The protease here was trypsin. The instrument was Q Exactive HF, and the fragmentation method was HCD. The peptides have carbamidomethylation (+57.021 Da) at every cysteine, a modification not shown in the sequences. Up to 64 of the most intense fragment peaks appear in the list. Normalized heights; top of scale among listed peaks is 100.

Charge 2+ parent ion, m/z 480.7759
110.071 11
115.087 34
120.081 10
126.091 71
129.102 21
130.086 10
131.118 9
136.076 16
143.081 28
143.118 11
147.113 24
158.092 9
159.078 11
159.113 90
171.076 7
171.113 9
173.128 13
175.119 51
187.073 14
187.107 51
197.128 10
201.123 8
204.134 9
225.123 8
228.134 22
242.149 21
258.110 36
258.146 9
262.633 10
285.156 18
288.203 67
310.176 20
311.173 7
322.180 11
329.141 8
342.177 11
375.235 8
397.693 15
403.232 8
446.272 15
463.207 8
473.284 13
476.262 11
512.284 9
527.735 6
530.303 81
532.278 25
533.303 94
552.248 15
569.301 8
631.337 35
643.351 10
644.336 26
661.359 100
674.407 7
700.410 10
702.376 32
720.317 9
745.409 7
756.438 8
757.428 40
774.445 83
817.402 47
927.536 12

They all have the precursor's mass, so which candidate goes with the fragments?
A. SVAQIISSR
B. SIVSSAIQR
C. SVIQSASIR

Chosen: C (SVIQSASIR).

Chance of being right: 99%
Marked peaks:
175.119	y1
288.203	y2
375.235	y3
446.272	y4
533.303	y5
661.359	y6
774.445	y7
187.107	b2
158.092	y1-NH3
258.146	y5-H2O 2+
643.351	y6-H2O
644.336	y6-NH3
322.180	y6-H2O 2+
756.438	y7-H2O
159.113	a2
159.078	int(SA)
173.128	int(SI-CO)
201.123	int(SI)
242.149	int(IQ)
Likely co-fragmented peptide: AADAVEDLR [z=2] - b2 143.081, b3 258.110, y3 403.232, y5 631.337, y6 702.376, y7 817.402